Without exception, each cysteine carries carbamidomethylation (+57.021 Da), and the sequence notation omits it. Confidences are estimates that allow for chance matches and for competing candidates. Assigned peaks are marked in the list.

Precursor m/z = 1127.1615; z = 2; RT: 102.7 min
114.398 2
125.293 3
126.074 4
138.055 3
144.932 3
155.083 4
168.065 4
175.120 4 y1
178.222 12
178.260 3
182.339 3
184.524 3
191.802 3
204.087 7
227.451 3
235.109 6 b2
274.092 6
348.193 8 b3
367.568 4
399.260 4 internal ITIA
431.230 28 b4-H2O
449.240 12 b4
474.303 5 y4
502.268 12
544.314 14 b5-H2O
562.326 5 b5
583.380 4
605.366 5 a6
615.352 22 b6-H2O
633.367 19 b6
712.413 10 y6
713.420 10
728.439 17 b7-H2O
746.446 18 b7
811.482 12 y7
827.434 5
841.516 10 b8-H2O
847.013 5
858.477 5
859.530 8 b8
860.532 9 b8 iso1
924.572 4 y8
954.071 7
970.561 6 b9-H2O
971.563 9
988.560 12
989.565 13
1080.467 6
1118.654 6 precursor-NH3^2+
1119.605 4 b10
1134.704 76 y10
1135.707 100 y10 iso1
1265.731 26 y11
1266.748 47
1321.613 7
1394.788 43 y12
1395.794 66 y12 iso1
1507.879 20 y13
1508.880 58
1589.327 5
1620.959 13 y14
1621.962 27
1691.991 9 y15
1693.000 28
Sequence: AYITIALLEMPLLVTHSIVR
Match confidence: high
Competing matches: none in contention
Mods: none
Calculated monoisotopic mass: 2252.2966 Da
Precursor mass error: +5.2 ppm
Bonds covered: 14 of 19
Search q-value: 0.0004
Termini: one end was not made by the enzyme
Order taken from the database: A1-Y2, P11-L12, T15-H16, S17-V19

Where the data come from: The peptides result from digestion with trypsin. Fragmentation by HCD; spectra measured on Orbitrap Fusion Lumos.